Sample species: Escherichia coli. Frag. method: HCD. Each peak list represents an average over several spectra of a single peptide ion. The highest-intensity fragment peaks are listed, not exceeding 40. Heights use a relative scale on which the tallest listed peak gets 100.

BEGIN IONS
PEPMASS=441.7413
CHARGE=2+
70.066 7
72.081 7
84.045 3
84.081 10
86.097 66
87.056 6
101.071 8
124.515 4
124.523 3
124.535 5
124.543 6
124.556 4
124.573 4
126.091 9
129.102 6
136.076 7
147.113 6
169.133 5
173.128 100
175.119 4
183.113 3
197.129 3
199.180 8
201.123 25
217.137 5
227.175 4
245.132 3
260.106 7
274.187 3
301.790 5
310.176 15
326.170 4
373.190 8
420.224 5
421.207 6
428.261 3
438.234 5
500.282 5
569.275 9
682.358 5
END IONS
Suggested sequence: SLIMQYK [0.99]
Theoretical neutral mass: 881.4681 Da; Cleavages seen: 5 of 6; From protein: DNA polymerase I (polA, P00582); Order not shown by the fragments: S1-L2
Matched peaks:
Imm-Q-NH3	84.045
Imm-K-NH3	84.081
Imm-L/I	86.097
Imm-Q	101.071
y1-H2O	129.102
Imm-Y	136.076
y1	147.113
a2	173.128
b2-H2O	183.113
int LI-CO	199.180
b2	201.123
int IM-CO	217.137
int LI	227.175
int IM	245.132
int MQ	260.106
y2	310.176
int IMQ	373.190
y3-H2O	420.224
y3-NH3	421.207
y3	438.234
y4	569.275
y5	682.358